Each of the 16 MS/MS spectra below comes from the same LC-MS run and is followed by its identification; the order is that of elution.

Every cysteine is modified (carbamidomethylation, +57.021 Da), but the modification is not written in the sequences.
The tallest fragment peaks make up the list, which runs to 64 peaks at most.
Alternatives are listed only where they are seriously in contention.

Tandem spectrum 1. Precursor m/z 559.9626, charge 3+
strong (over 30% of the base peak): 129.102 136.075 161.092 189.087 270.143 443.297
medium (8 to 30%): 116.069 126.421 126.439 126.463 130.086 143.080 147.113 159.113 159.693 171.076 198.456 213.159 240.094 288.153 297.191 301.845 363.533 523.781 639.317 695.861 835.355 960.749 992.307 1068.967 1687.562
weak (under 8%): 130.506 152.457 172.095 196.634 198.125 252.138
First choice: TSVLDQGHM[Oxidation]LHPAKK
Chance of being right: 0.90
Modifications: oxidation on M9
Calculated monoisotopic mass: 1676.8668 Da
Precursor error: -0.5 ppm
Explained intensity: 60%
From protein: Uncharacterized protein (SMACR_02761, A0A8S8ZGV8)
Protein's organism: Sordaria macrospora
Marked peaks: {"129.102": "y(1)-H2O", "130.086": "y(1)-NH3", "147.113": "y(1)", "161.092": "a(2)", "171.076": "b(2)-H2O", "189.087": "b(2)", "213.159": "int VL", "270.143": "b(3)-H2O", "288.153": "b(3)", "297.191": "int PAK", "443.297": "y(4)", "639.317": "y(11) 2+", "695.861": "y(12) 2+"}

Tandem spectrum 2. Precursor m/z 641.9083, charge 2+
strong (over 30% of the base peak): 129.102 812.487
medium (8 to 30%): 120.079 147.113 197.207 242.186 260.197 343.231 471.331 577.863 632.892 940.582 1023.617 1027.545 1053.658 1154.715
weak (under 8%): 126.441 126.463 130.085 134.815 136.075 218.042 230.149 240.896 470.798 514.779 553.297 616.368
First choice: KTLKPVEQVLK
Chance of being right: 0.99
Modifications: none
Calculated monoisotopic mass: 1281.8020 Da
Precursor error: +0.0 ppm
Explained intensity: 81%
From protein: Endoplasmic reticulum chaperone BiP (SMACR_06157, A0A8S8ZYZ2)
Protein's organism: Sordaria macrospora
Marked peaks: {"129.102": "y(1)-H2O", "130.085": "y(1)-NH3", "147.113": "y(1)", "230.149": "b(2)", "242.186": "y(2)-H2O", "260.197": "y(2)", "343.231": "b(3)", "470.798": "y(8) 2+", "471.331": "b(4)", "553.297": "int PVEQV", "577.863": "y(10) 2+", "616.368": "y(5)", "632.892": "p-H2O 2+", "812.487": "y(7)", "940.582": "y(8)", "1023.617": "b(9)", "1053.658": "y(9)", "1154.715": "y(10)"}

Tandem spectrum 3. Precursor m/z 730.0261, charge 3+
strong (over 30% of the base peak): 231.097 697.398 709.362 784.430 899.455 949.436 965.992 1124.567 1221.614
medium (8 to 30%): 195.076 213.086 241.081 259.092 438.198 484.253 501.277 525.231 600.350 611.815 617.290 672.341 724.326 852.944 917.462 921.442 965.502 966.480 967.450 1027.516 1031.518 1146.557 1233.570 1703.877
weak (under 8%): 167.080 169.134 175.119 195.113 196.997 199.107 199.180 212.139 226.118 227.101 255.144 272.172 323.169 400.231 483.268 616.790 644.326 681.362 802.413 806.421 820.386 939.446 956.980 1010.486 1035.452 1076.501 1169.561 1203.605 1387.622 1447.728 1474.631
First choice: EEPETRPQPPQDSPVTQPR
Chance of being right: 0.99
Modifications: none
Calculated monoisotopic mass: 2187.0556 Da
Precursor error: +0.4 ppm
Explained intensity: 67%
From protein: RNA polymerase II degradation factor 1 (SMACR_00817, A0A8S9A1L1)
Protein's organism: Sordaria macrospora
Marked peaks: {"175.119": "y(1)", "195.113": "int PP", "199.107": "int EP-CO", "226.118": "int PQ", "227.101": "int EP", "231.097": "a(2)", "241.081": "b(2)-H2O", "255.144": "y(2)-NH3", "259.092": "b(2)", "272.172": "y(2)", "323.169": "int PQP", "400.231": "y(3)", "438.198": "int PPQD", "483.268": "y(4)-H2O", "484.253": "y(4)-NH3", "501.277": "y(4)", "525.231": "int PPQDS", "600.350": "y(5)", "697.398": "y(6)", "709.362": "int PETRPQ", "724.326": "b(6)-H2O", "784.430": "y(7)", "899.455": "y(8)", "939.446": "a(8)", "949.436": "b(8)-H2O", "956.980": "y(17)-NH3 2+", "965.502": "y(17) 2+", "967.450": "b(8)", "1010.486": "y(9)-NH3", "1027.516": "y(9)", "1124.567": "y(10)", "1203.605": "y(11)-H2O", "1221.614": "y(11)", "1387.622": "b(12)-NH3", "1474.631": "b(13)-NH3", "1703.877": "y(15)"}

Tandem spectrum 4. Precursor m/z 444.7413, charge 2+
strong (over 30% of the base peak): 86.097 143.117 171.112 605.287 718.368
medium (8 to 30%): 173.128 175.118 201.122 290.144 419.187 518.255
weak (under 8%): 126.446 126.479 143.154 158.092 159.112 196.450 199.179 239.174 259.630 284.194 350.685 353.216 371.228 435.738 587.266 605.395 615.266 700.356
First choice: GLLSVEDR
Chance of being right: 0.99
Modifications: none
Calculated monoisotopic mass: 887.4712 Da
Precursor error: -3.6 ppm
Explained intensity: 94%
From protein: Aminopeptidase (SMACR_00380, A0A8S8ZP02)
Protein's organism: Sordaria macrospora
Marked peaks: {"86.097": "L/I immonium", "143.117": "a(2)", "158.092": "y(1)-NH3", "171.112": "b(2)", "173.128": "int LS-CO", "175.118": "y(1)", "201.122": "int LS", "259.630": "y(4) 2+", "284.194": "b(3)", "290.144": "y(2)", "350.685": "y(6)-H2O 2+", "353.216": "b(4)-H2O", "371.228": "b(4)", "419.187": "y(3)", "435.738": "p-H2O 2+", "518.255": "y(4)", "605.287": "y(5)", "700.356": "y(6)-H2O", "718.368": "y(6)"}

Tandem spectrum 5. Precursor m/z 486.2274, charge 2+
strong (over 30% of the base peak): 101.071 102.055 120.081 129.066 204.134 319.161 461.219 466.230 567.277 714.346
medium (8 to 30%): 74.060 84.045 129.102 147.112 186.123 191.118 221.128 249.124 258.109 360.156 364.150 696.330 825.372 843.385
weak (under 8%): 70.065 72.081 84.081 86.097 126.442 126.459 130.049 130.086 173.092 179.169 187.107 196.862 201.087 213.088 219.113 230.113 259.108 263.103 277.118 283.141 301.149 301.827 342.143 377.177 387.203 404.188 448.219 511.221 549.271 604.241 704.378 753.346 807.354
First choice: GAEFTFDGK
Chance of being right: 0.99
Modifications: none
Calculated monoisotopic mass: 970.4396 Da
Precursor error: +0.7 ppm
Explained intensity: 88%
From protein: Phosphoribulokinase/uridine kinase domain-containing protein (SMACR_05577, A0A8S8ZCX4)
Protein's organism: Sordaria macrospora
Marked peaks: {"74.060": "T immonium", "84.045": "E-H2O immonium", "84.081": "K-NH3 immonium", "101.071": "a(2)", "102.055": "E immonium", "120.081": "F immonium", "129.066": "b(2)", "129.102": "y(1)-H2O", "130.086": "y(1)-NH3", "147.112": "y(1)", "173.092": "int AE-CO", "186.123": "y(2)-H2O", "187.107": "y(2)-NH3", "201.087": "int AE", "204.134": "y(2)", "221.128": "int FT-CO", "230.113": "a(3)", "249.124": "int FT", "258.109": "b(3)", "259.108": "int EF-H2O", "263.103": "int FD", "277.118": "int EF", "301.149": "y(3)-H2O", "319.161": "y(3)", "364.150": "int TFD", "448.219": "y(4)-H2O", "466.230": "y(4)", "511.221": "int FTFD", "549.271": "y(5)-H2O", "567.277": "y(5)", "696.330": "y(6)-H2O", "714.346": "y(6)", "825.372": "y(7)-H2O", "843.385": "y(7)"}

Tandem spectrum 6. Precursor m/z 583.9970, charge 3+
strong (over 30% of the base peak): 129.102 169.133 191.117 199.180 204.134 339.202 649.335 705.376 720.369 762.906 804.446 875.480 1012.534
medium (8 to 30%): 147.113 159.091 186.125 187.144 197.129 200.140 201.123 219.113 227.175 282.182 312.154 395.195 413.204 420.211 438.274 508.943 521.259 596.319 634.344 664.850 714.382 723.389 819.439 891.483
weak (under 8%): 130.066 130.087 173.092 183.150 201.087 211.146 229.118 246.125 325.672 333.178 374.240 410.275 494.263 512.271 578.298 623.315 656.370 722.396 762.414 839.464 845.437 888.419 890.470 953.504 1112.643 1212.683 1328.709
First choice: LLPVDTVHAVALTSEGK
Chance of being right: 0.99
Modifications: none
Calculated monoisotopic mass: 1748.9672 Da
Precursor error: +1.1 ppm
Explained intensity: 48%
From protein: NAD(P)-binding protein (SMACR_03815, A0A8S8ZHM1)
Protein's organism: Sordaria macrospora
Marked peaks: {"129.102": "y(1)-H2O", "130.087": "y(1)-NH3", "147.113": "y(1)", "186.125": "y(2)-H2O", "199.180": "a(2)", "204.134": "y(2)", "227.175": "b(2)", "312.154": "int PVD", "333.178": "y(3)", "413.204": "int PVDT", "420.211": "y(4)", "512.271": "int PVDTV", "521.259": "y(5)", "634.344": "y(6)", "649.335": "int PVDTVH", "705.376": "y(7)", "762.414": "y(15) 2+", "804.446": "y(8)", "875.480": "y(9)", "1012.534": "y(10)"}

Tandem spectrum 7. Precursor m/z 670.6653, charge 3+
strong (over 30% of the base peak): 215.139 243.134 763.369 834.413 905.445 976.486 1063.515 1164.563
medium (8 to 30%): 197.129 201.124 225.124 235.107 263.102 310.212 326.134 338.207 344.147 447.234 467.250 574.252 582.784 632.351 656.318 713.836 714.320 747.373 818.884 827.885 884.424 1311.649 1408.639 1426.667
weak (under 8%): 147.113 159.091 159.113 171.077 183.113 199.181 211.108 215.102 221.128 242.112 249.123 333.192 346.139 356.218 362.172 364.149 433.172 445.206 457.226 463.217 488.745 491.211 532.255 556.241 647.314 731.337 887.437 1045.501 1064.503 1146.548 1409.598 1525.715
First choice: ELIEVDFTSAASDGKNWK
Chance of being right: 0.99
Modifications: none
Calculated monoisotopic mass: 2008.9742 Da
Precursor error: -0.1 ppm
Explained intensity: 87%
From protein: Metallo-beta-lactamase domain-containing protein (SMACR_07719, A0A8S8ZB48)
Protein's organism: Sordaria macrospora
Marked peaks: {"147.113": "y(1)", "159.091": "W immonium", "215.102": "int VD", "215.139": "a(2)", "221.128": "int FT-CO", "225.124": "b(2)-H2O", "235.107": "int DF-CO", "243.134": "b(2)", "249.123": "int FT", "263.102": "int DF", "326.134": "int EVD-H2O", "333.192": "y(2)", "338.207": "b(3)-H2O", "344.147": "int EVD", "346.139": "int DFT-H2O", "356.218": "b(3)", "362.172": "int VDF", "364.149": "int DFT", "447.234": "y(3)", "457.226": "int IEVD", "463.217": "int VDFT", "467.250": "b(4)-H2O", "488.745": "y(9) 2+", "491.211": "int EVDF", "532.255": "y(10) 2+", "582.784": "y(11) 2+", "632.351": "y(5)", "647.314": "y(12)-H2O 2+", "656.318": "y(12) 2+", "713.836": "y(13) 2+", "747.373": "y(6)", "763.369": "y(14) 2+", "818.884": "y(15)-H2O 2+", "827.885": "y(15) 2+", "834.413": "y(7)", "884.424": "y(16) 2+", "887.437": "y(8)-H2O", "905.445": "y(8)", "976.486": "y(9)", "1045.501": "y(10)-H2O", "1063.515": "y(10)", "1146.548": "y(11)-H2O", "1164.563": "y(11)", "1408.639": "y(13)-H2O", "1426.667": "y(13)", "1525.715": "y(14)"}

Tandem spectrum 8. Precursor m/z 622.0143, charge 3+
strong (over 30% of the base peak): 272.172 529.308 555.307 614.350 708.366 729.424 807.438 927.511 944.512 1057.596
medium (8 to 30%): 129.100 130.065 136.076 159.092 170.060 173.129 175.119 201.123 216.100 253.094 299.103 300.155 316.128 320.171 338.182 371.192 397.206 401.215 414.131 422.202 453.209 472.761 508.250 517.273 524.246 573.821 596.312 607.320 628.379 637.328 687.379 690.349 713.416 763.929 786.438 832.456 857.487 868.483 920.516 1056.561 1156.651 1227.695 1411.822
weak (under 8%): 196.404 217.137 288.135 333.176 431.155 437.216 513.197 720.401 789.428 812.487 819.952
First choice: SLHDALAVLSQTVKEPR
Chance of being right: 0.99
Modifications: none
Calculated monoisotopic mass: 1863.0214 Da
Precursor error: -0.2 ppm
Explained intensity: 66%
From protein: CCT-beta (SMACR_03648, A0A8S9A137)
Protein's organism: Sordaria macrospora
Marked peaks: {"173.129": "a(2)", "175.119": "y(1)", "201.123": "b(2)", "253.094": "int HD", "272.172": "y(2)", "300.155": "int DAL", "320.171": "b(3)-H2O", "338.182": "b(3)", "371.192": "int DALA", "401.215": "y(3)", "437.216": "int LHDA", "453.209": "b(4)", "472.761": "y(8) 2+", "524.246": "b(5)", "529.308": "y(4)", "555.307": "y(15) 3+", "614.350": "y(11) 2+", "628.379": "y(5)", "637.328": "b(6)", "690.349": "b(7)-H2O", "708.366": "b(7)", "729.424": "y(6)", "763.929": "y(14) 2+", "789.428": "b(8)-H2O", "807.438": "b(8)", "832.456": "y(15) 2+", "857.487": "y(7)", "920.516": "b(9)", "944.512": "y(8)", "1057.596": "y(9)", "1227.695": "y(11)", "1411.822": "y(13)"}

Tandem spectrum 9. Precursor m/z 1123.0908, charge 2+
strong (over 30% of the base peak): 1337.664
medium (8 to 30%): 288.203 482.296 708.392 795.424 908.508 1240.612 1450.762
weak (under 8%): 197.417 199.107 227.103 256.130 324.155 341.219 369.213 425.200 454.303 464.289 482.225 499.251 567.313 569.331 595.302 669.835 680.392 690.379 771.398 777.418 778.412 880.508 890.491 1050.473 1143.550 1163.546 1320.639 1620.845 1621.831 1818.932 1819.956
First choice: LSPEPTGILPPPTSSPSSPDIR
Chance of being right: 0.90
Modifications: none
Calculated monoisotopic mass: 2244.1638 Da
Precursor error: +1.5 ppm
Explained intensity: 79%
From protein: BTB domain-containing protein (SMACR_07310, A0A8S8ZHR1)
Protein's organism: Sordaria macrospora
Marked peaks: {"199.107": "int PT", "227.103": "int PE", "256.130": "int PTG", "288.203": "y(2)", "324.155": "int PEP", "369.213": "int PTGI", "425.200": "int PEPT", "482.225": "int PEPTG", "482.296": "int PTGIL", "771.398": "y(7)", "777.418": "b(8)-H2O", "795.424": "b(8)", "880.508": "a(9)", "890.491": "b(9)-H2O", "908.508": "b(9)", "1143.550": "y(11)", "1240.612": "y(12)", "1320.639": "y(13)-NH3", "1337.664": "y(13)", "1450.762": "y(14)", "1620.845": "y(16)", "1818.932": "y(18)"}

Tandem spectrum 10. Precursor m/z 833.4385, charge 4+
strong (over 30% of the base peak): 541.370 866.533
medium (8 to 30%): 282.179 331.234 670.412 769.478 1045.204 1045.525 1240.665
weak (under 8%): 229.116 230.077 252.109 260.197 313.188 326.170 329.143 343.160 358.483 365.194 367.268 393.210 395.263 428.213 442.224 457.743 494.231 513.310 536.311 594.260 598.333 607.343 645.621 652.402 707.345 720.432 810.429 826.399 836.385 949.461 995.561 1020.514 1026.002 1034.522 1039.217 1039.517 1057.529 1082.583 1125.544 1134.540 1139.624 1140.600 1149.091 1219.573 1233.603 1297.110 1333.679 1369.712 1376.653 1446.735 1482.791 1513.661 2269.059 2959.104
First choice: VVNDLGGHLELADLQHHLETGSEPVEPIALK
Chance of being right: 0.99
Modifications: none
Calculated monoisotopic mass: 3329.7256 Da
Precursor error: -0.2 ppm
Explained intensity: 75%
From protein: Lincomycin-condensing protein lmbA (SMACR_04456, A0A8S8ZUP2)
Protein's organism: Sordaria macrospora
Marked peaks: {"229.116": "int DL", "230.077": "int ND", "252.109": "int GGH", "260.197": "y(2)", "282.179": "int PIA", "313.188": "b(3)", "326.170": "int EPV", "329.143": "int VND", "331.234": "y(3)", "343.160": "int NDL", "365.194": "int LGGH", "395.263": "int PIAL", "428.213": "b(4)", "442.224": "int VNDL", "494.231": "int DLQH", "541.370": "y(5)", "607.343": "int PVEPIA", "652.402": "y(6)-H2O", "670.412": "y(6)", "769.478": "y(7)", "810.429": "y(15) 2+", "866.533": "y(8)", "995.561": "y(9)", "1034.522": "b(10)", "1082.583": "y(10)", "1139.624": "y(11)", "1140.600": "y(21)-NH3 2+", "1149.091": "y(21) 2+", "1240.665": "y(12)", "1333.679": "b(13)", "1369.712": "y(13)", "1446.735": "b(14)", "1482.791": "y(14)"}

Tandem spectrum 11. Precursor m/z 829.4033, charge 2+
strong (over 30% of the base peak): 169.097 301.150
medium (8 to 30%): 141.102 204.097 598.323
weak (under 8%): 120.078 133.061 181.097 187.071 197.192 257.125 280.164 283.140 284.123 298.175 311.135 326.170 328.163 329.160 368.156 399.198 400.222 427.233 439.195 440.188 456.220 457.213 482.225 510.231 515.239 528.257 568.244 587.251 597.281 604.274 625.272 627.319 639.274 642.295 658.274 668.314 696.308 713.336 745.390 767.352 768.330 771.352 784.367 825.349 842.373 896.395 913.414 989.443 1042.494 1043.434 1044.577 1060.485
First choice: AWAQANAAEFPTVPAN
Chance of being right: 0.99
Modifications: none
Calculated monoisotopic mass: 1656.7896 Da
Precursor error: +1.5 ppm
Explained intensity: 83%
From protein: sphingolipid C(9)-methyltransferase (SMACR_02133, A0A8S8ZW78)
Protein's organism: Sordaria macrospora
Marked peaks: {"120.078": "F immonium", "133.061": "y(1)", "141.102": "int PA-CO", "169.097": "int PA", "187.071": "y(2)-NH3", "204.097": "y(2)", "257.125": "int ANA", "280.164": "int PTV-H2O", "283.140": "y(3)-H2O", "284.123": "y(3)-NH3", "298.175": "int PTV", "301.150": "y(3)", "328.163": "int ANAA", "329.160": "b(3)", "400.222": "y(4)", "440.188": "b(4)-NH3", "457.213": "b(4)", "528.257": "b(5)", "598.323": "y(6)", "625.272": "b(6)-NH3", "642.295": "b(6)", "696.308": "b(7)-NH3", "713.336": "b(7)", "745.390": "y(7)", "767.352": "b(8)-NH3", "784.367": "b(8)", "896.395": "b(9)-NH3", "913.414": "b(9)", "1060.485": "b(10)"}

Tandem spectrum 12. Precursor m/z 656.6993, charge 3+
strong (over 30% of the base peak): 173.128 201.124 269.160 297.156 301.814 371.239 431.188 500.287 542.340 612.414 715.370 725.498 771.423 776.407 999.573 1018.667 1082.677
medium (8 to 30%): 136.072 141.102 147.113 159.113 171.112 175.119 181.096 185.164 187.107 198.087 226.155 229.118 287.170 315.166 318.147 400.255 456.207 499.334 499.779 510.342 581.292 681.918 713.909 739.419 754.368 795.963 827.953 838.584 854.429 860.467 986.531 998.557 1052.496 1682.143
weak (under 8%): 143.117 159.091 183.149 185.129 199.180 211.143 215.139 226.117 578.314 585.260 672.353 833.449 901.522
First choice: AGSVIDLDDPM[Oxidation]LILKPVR
Chance of being right: 0.90
Modifications: oxidation on M11
Calculated monoisotopic mass: 1967.0761 Da
Precursor error: -0.0 ppm
Explained intensity: 28%
From protein: Methyltransferase (SMACR_09154, A0A8S8ZMA8)
Protein's organism: Sordaria macrospora
Marked peaks: {"175.119": "y(1)", "198.087": "b(3)-H2O", "287.170": "a(4)", "297.156": "b(4)-H2O", "315.166": "b(4)", "371.239": "y(3)", "499.334": "y(4)", "612.414": "y(5)", "725.498": "y(6)", "838.584": "y(7)", "1082.677": "y(9)"}

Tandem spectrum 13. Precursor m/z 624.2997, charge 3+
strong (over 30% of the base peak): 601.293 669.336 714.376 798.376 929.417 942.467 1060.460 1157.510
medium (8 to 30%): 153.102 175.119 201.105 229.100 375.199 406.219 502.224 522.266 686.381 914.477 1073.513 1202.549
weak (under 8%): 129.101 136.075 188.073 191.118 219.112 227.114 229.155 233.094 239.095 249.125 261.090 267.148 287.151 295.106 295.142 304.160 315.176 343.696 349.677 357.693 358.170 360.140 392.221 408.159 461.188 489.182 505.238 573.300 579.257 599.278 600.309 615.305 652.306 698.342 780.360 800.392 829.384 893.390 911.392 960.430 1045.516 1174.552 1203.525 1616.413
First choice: SREEVLPMMEFFAER
Chance of being right: 0.99
Modifications: none
Calculated monoisotopic mass: 1869.8753 Da
Precursor error: +1.0 ppm
Explained intensity: 92%
From protein: Phospholipase/carboxylesterase/thioesterase domain-containing protein (SMACR_08347, A0A8S8ZPJ5)
Protein's organism: Sordaria macrospora
Marked peaks: {"175.119": "y(1)", "191.118": "int FA-CO", "201.105": "int PM-CO", "219.112": "int FA", "227.114": "b(2)-NH3", "229.100": "int PM", "233.094": "int ME-CO", "261.090": "int ME", "267.148": "int FF-CO", "295.142": "int FF", "304.160": "y(2)", "357.693": "b(6) 2+", "358.170": "y(3)-NH3", "360.140": "int PMM", "375.199": "y(3)", "406.219": "b(7) 2+", "408.159": "int MEF", "489.182": "int PMME", "502.224": "b(4)", "505.238": "y(4)-NH3", "522.266": "y(4)", "573.300": "a(5)", "579.257": "y(9) 2+", "601.293": "b(5)", "652.306": "y(5)-NH3", "669.336": "y(5)", "686.381": "a(6)", "714.376": "b(6)", "780.360": "y(6)-H2O", "798.376": "y(6)", "914.477": "a(8)", "929.417": "y(7)", "942.467": "b(8)", "1045.516": "a(9)", "1060.460": "y(8)", "1073.513": "b(9)", "1157.510": "y(9)", "1174.552": "a(10)", "1202.549": "b(10)"}

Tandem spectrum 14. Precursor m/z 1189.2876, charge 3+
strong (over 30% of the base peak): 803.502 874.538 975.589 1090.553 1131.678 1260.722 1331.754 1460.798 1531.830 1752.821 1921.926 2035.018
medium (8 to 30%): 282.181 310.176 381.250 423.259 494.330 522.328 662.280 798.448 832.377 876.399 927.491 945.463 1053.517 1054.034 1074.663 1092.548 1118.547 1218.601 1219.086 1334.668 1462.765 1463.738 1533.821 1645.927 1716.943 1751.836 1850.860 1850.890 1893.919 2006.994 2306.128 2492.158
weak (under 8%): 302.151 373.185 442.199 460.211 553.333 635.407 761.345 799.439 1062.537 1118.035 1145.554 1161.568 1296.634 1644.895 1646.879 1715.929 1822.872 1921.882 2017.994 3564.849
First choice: VADKLRDEYPFGASSDVALAEAEGVTAPAIVLYK
Chance of being right: 0.99
Modifications: none
Calculated monoisotopic mass: 3564.8352 Da
Precursor error: +1.6 ppm
Explained intensity: 74%
From protein: Protein disulfide-isomerase (SMACR_00384, A0A8S8ZR77)
Protein's organism: Sordaria macrospora
Marked peaks: {"282.181": "int PAI", "302.151": "int PFG", "310.176": "y(2)", "373.185": "int PFGA", "381.250": "int PAIV", "423.259": "y(3)", "494.330": "int PAIVL", "522.328": "y(4)", "635.407": "y(5)", "798.448": "b(7)", "803.502": "y(7)", "874.538": "y(8)", "927.491": "b(8)", "975.589": "y(9)", "1053.517": "b(20) 2+", "1074.663": "y(10)", "1090.553": "b(9)", "1118.035": "b(21) 2+", "1131.678": "y(11)", "1260.722": "y(12)", "1331.754": "y(13)", "1334.668": "b(11)", "1460.798": "y(14)", "1531.830": "y(15)", "1644.895": "y(16)", "1715.929": "y(17)", "1751.836": "b(16)", "1850.890": "b(17)", "1921.926": "b(18)", "2017.994": "b(19)-NH3", "2035.018": "b(19)", "2306.128": "b(22)", "2492.158": "b(24)"}

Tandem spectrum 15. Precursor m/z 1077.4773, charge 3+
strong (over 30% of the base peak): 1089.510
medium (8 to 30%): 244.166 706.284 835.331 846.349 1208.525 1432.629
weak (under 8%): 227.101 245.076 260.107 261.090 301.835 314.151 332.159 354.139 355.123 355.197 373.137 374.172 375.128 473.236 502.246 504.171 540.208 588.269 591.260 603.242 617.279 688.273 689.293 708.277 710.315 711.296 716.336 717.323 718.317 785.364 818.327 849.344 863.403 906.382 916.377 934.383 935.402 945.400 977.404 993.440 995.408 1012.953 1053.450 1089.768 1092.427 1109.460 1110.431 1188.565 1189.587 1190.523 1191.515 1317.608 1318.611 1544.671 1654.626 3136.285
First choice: EMYGSGLEGAGGVPSFMQDEVPEFVDEEPK
Chance of being right: 0.90
Modifications: none
Calculated monoisotopic mass: 3229.4108 Da
Precursor error: -0.2 ppm
Explained intensity: 69%
From protein: Charged multivesicular body protein 5 (SMACR_06088, A0A8S8ZT05)
Protein's organism: Sordaria macrospora
Marked peaks: {"227.101": "int PE", "244.166": "y(2)", "245.076": "int DE", "260.107": "int MQ", "261.090": "b(2)", "332.159": "int PSF", "355.197": "y(3)-H2O", "473.236": "int VPEF", "502.246": "y(4)", "504.171": "int MQDE", "591.260": "int PSFMQ", "617.279": "y(5)", "706.284": "int PSFMQD", "716.336": "y(6)", "849.344": "b(8)-H2O", "863.403": "y(7)", "906.382": "b(9)-H2O", "977.404": "b(10)-H2O", "995.408": "b(10)", "1089.510": "y(9)", "1109.460": "b(12)", "1188.565": "y(10)", "1190.523": "b(13)-H2O", "1208.525": "b(13)", "1317.608": "y(11)", "1318.611": "y(11) M+1", "1432.629": "y(12)"}

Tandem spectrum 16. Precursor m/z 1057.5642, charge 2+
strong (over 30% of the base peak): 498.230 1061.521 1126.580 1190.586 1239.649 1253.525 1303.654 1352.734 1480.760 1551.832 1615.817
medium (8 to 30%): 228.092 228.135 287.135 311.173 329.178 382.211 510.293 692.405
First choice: LNTAVAQLLESFAM[Oxidation]VSYLK
Chance of being right: 0.90
Modifications: oxidation on M14
Calculated monoisotopic mass: 2113.1129 Da
Precursor error: +0.4 ppm
Explained intensity: 79%
From protein: GPN-loop GTPase 3 (SMACR_04317, A0A8S9A500)
Protein's organism: Sordaria macrospora
Marked peaks: {"228.135": "b(2)", "287.135": "int NTA", "311.173": "b(3)-H2O", "329.178": "b(3)", "382.211": "b(4)-H2O", "510.293": "y(4)", "1061.521": "y(9)", "1126.580": "y(10)-CH4SO", "1190.586": "y(10)", "1239.649": "y(11)-CH4SO", "1303.654": "y(11)", "1352.734": "y(12)-CH4SO", "1551.832": "y(14)-CH4SO", "1615.817": "y(14)"}

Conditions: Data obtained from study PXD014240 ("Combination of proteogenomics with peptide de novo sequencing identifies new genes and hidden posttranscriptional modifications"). Origin (species): Sordaria macrospora. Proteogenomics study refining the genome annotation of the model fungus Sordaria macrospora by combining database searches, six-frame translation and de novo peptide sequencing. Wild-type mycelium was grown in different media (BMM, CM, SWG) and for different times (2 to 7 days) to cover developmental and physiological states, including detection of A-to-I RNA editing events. Protein cleavage by trypsin.